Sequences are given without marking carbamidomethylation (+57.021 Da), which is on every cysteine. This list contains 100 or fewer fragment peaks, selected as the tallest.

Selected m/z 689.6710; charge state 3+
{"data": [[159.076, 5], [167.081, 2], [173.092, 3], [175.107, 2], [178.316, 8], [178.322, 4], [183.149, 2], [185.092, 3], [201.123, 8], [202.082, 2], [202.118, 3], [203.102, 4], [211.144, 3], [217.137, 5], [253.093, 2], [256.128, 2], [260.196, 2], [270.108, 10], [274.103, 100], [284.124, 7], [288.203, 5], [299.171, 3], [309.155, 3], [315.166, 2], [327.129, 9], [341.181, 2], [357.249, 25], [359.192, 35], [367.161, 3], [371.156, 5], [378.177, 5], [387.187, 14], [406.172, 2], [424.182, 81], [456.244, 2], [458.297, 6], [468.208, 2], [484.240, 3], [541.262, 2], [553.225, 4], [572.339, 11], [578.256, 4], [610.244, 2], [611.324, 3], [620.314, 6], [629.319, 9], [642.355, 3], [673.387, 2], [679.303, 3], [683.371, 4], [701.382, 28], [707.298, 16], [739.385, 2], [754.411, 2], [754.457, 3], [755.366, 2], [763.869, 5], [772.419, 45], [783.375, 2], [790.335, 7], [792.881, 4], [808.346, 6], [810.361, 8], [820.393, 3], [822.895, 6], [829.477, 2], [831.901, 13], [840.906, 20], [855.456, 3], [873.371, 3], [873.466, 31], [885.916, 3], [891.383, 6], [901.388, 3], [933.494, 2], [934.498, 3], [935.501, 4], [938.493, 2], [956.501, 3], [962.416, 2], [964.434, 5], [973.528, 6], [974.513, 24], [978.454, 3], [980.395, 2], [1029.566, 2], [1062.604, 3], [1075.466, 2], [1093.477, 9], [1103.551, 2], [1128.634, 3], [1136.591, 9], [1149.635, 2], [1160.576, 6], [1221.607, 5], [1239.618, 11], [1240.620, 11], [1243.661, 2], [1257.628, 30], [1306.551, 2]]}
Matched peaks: 260.196 is y2, 357.249 is y3, 458.297 is y4, 572.339 is y5, 701.382 is y6, 772.419 is y7, 873.466 is y8, 974.513 is y9, 1103.551 is y10, 1160.576 is y11, 1257.628 is y12, 629.319 is y12++, 763.869 is y15++, 840.906 is y17++, 159.076 is b2, 274.103 is b3, 387.187 is b4, 484.240 is b5, 541.262 is b6, 810.361 is b9, 964.434 is b11, 1093.477 is b12, 683.371 is y6-H2O, 754.411 is y7-H2O, 855.456 is y8-H2O, 956.501 is y9-H2O, 1239.618 is y12-H2O, 783.375 is y16-H2O++, 831.901 is y17-H2O++, 1075.466 is b12-H2O, 359.192 is a4, 456.244 is a5, 173.092 is int TA, 175.107 is int TT-CO, 183.149 is int IP-CO, 185.092 is int TT-H2O, 203.102 is int TT, 211.144 is int IP, 270.108 is int PGD, 284.124 is int PGE, 309.155 is int PGPG, 327.129 is int GPGD, 367.161 is int PGDP, 424.182 is int PGPGD, 553.225 is int PGDPGE, 1240.620 is y12-H2O isotope
Peptide candidates:
1) TGDIPGPGDPGETTAENTPLK (uncertain, 50%)
2) TGDLPGPGDPGETTAENTPLK (uncertain, 50%)
Neutral mass: 2065.991 Da
Looks chimeric with: IGQMCNSESPLLQHADLR, charge 3, m/z 690.34; its peaks: 288.203 is y2, 299.171 is b3, 611.324 is y5, 739.385 is y6, 1062.604 is y9, 1149.635 is y10

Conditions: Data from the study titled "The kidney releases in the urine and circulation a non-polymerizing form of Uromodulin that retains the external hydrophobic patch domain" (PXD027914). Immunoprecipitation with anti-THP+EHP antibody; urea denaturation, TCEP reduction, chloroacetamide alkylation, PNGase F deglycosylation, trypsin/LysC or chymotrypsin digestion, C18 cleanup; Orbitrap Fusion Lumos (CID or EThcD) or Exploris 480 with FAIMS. Experimental condition: organism: Homo sapiens; method: Orbitrap Fusion Lumos, trypsin digest, EThcD. Peptides were generated by digestion with trypsin. The data were collected using HCD fragmentation.